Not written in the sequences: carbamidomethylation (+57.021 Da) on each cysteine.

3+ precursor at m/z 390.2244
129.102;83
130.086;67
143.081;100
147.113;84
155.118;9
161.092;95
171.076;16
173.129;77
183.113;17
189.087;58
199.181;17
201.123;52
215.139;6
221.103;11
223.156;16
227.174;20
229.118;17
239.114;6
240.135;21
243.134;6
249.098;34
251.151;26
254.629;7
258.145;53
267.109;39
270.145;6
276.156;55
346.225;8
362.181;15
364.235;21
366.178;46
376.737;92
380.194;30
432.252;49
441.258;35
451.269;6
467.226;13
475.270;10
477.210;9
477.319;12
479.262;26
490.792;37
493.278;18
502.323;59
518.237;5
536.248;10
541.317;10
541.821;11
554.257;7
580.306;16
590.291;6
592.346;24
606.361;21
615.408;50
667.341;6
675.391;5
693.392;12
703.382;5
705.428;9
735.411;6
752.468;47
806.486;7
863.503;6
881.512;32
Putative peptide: STVEHIIIEK (confidence 0.99)
Modifications: none | Calculated monoisotopic mass: 1167.6499 Da | Share of listed intensity explained: 83% | Bond coverage: 8 of 9 | From protein: Apolipoprotein B-100 (BV898_00099, A0A1W0XEP6) | Neutral mass: 1167.651 Da | Order taken from the database: none
Assigned peaks: {"y1-H2O": 129.102, "y1-NH3": 130.086, "y1": 147.113, "a2": 161.092, "b2-H2O": 171.076, "internal TV-CO": 173.129, "internal TV-H2O": 183.113, "b2": 189.087, "internal II-CO": 199.181, "internal TV": 201.123, "internal IE-CO": 215.139, "internal HI-CO": 223.156, "internal II": 227.174, "internal VE": 229.118, "internal EH-CO": 239.114, "internal IE": 243.134, "internal EH-H2O": 249.098, "internal HI": 251.151, "y2-H2O": 258.145, "internal EH": 267.109, "b3-H2O": 270.145, "y2": 276.156, "internal EHI-H2O": 362.181, "internal HII": 364.235, "internal VEH": 366.178, "y6 2+": 376.737, "internal EHI": 380.194, "y7-H2O 2+": 432.252, "y7 2+": 441.258, "internal TVEH": 467.226, "internal HIII": 477.319, "internal VEHI": 479.262, "y8 2+": 490.792, "internal EHII": 493.278, "y4": 502.323, "b5-H2O": 536.248, "y9 2+": 541.317, "y9 2+ isotope": 541.821, "b5": 554.257, "y5": 615.408, "b6": 667.341, "y6": 752.468, "y7-H2O": 863.503, "y7": 881.512}

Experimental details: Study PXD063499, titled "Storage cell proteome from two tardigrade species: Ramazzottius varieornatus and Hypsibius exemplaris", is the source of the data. Organisms in this study: Ramazzottius varieornatus and Hypsibius exemplaris. Experimental condition: material: storage cells; treatment: starved 48 h. Cleaved with trypsin. Measured on Orbitrap Exploris 480 (HCD).